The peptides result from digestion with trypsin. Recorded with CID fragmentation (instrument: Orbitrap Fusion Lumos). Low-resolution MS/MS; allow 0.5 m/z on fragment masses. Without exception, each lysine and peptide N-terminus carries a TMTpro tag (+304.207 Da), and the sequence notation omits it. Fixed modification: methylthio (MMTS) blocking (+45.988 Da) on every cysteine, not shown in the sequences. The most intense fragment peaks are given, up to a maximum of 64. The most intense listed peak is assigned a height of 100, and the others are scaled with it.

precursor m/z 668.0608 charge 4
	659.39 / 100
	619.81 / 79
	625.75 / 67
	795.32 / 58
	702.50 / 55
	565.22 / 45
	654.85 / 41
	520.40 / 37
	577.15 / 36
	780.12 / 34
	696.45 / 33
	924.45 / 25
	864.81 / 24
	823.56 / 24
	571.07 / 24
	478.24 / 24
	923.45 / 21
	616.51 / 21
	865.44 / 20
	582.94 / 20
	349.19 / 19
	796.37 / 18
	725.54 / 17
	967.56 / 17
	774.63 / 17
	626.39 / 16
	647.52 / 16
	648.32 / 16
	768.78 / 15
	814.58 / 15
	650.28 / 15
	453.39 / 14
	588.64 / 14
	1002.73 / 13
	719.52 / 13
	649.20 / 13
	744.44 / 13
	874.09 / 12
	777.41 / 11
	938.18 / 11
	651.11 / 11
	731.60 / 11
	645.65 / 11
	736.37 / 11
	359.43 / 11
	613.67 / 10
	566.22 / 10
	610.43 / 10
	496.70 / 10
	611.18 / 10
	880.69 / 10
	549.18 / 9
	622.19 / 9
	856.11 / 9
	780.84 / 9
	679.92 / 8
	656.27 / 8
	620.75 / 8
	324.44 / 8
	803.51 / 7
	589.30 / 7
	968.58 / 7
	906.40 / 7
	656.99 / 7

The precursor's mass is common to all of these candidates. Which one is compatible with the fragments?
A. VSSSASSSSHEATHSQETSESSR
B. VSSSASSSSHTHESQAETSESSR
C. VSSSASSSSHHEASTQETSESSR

VSSSASSSSHHEASTQETSESSR, choice C. b and y ions matched: 21 for A, 19 for B and 29 for C.

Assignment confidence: 0.99
Annotated peaks: 349.19 (y3), 478.24 (y4), 520.40 (b13³⁺), 565.22 (y5), 566.22 (y5 iso1), 625.75 (b16³⁺), 656.27 (y12²⁺), 679.92 (b11²⁺), 702.50 (b18³⁺), 736.37 (b5), 744.44 (b12²⁺), 780.12 (b13²⁺), 795.32 (y7), 796.37 (y7 iso1), 803.51 (b21³⁺), 814.58 (b14-H2O²⁺), 823.56 (b14²⁺ or b6), 874.09 (b15²⁺), 880.69 (y16²⁺), 906.40 (y8-NH3), 923.45 (y8), 938.18 (b16²⁺), 967.56 (y18²⁺), 1002.73 (b17²⁺ or y19²⁺)